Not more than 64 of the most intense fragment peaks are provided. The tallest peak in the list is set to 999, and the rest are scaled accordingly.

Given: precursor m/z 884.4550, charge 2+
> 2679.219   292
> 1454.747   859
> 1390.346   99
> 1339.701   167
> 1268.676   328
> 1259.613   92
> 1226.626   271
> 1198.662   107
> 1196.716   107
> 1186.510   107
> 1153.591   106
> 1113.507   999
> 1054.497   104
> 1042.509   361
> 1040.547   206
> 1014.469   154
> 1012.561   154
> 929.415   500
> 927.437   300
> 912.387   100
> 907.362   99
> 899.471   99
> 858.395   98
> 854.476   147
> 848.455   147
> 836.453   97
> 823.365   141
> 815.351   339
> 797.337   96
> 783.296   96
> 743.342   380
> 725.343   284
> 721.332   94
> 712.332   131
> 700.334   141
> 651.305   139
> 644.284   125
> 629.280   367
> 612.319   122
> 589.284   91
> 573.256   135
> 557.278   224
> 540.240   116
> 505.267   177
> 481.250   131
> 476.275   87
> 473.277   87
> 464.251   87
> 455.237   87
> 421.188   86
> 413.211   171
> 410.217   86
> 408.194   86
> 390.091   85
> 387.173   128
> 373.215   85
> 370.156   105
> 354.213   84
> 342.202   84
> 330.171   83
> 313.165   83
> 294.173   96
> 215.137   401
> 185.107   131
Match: ADIREDDNIAIIDVPV (good, 90%)
Chemical formula: C76H126N20O28 | Monoisotopic mass: 1766.9050 Da | Intensity explained: 39% | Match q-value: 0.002 | Protein match: Integral membrane protein 2A (ITM2A, O43736) | Protein's organism: Homo sapiens | Neutral mass: 1766.895 Da | Order taken from the database: A1-D6, P15-V16
Fragment annotation: 215.137 -> y2; 700.334 -> b6; 815.351 -> b7; 929.415 -> b8; 1042.509 -> b9; 1113.507 -> b10; 557.278 -> b10 2+; 1226.626 -> b11; 1339.701 -> b12; 1454.747 -> b13; 797.337 -> b7-H2O; 912.387 -> b8-NH3; 342.202 -> internal IID

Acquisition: The sample is from Homo sapiens. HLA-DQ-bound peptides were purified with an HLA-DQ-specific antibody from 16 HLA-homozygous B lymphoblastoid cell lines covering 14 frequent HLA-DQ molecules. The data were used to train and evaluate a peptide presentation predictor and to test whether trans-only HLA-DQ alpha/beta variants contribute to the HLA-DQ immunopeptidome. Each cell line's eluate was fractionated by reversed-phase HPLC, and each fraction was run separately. Sample conditions: run type: fraction series; strain: IHW09063; material: HLA-homozygous B lymphoblastoid cells; medium: RPMI with 15% fetal bovine serum and sodium pyruvate; extract: HLA-DQ-bound peptides (SPVL3 antibody affinity eluate); fraction: RP-HPLC fraction 24. Digestion: none; peptides measured without protease treatment. The spectra were recorded on TripleTOF 5600.